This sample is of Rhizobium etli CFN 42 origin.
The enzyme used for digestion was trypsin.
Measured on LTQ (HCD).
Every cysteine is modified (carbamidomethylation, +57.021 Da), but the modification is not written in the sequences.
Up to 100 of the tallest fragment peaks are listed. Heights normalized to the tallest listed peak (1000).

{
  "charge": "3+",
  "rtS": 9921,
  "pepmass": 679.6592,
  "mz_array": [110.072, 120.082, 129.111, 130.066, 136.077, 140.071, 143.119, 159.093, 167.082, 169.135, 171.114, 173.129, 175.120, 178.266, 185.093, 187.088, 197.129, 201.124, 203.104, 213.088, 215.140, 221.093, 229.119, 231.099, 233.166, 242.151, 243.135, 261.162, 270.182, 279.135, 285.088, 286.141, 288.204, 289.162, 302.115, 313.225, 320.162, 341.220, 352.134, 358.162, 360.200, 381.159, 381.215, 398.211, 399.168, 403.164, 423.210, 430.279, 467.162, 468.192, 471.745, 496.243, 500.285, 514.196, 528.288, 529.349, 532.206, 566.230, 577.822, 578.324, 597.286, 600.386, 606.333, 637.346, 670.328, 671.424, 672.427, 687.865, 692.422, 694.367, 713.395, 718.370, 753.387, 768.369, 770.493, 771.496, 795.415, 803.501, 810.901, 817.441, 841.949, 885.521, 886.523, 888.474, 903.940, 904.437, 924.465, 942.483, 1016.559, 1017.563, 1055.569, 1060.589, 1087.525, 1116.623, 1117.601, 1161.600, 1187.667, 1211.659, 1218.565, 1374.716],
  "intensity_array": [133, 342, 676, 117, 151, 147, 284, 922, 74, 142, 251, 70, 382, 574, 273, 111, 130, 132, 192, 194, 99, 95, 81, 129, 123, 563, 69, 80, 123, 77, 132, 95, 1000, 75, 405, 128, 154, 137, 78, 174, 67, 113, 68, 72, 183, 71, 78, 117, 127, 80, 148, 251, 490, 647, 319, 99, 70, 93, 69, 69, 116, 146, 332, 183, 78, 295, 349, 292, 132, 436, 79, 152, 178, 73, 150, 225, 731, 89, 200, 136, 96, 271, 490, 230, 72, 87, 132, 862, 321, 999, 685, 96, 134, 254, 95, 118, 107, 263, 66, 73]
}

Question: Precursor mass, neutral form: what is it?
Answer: Multiplying (m/z − 1.00728) by 3 gives a neutral mass of 2035.956 Da.

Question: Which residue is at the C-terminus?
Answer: R, that is, arginine.

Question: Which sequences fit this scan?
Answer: ETWDMYGVLFTGHPDLR - near certain

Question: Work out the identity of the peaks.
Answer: H immonium (110.072), F immonium (120.082), Y immonium (136.077), W immonium (159.093), y1+ (175.120), int(DL-CO) (201.124), a2+ (203.104), b2-H2O+ (213.088), int(YG) (221.093), int(DL) (229.119), b2+ (231.099), int(LF-CO) (233.166), int(LF) (261.162), int(GVL) (270.182), y2+ (288.204), int(WD) (302.115), int(YGV) (320.162), int(MYG) (352.134), y7++ (398.211), b3-H2O+ (399.168), int(TWD) (403.164), int(DMYG) (467.162), y8++ (471.745), y4+ (500.285), b4-H2O+ (514.196), y9++ (528.288), b4+ (532.206), y10++ (577.822), y10++ isotope (578.324), y11++ (606.333), y5+ (637.346), y12++ (687.865), y6+ (694.367), y13++ (753.387), y7+ (795.415), y14++ (810.901), y15++ (903.940), y15++ isotope (904.437), y8-H2O+ (924.465), y8+ (942.483), y9+ (1055.569), y11+ (1211.659), y12+ (1374.716)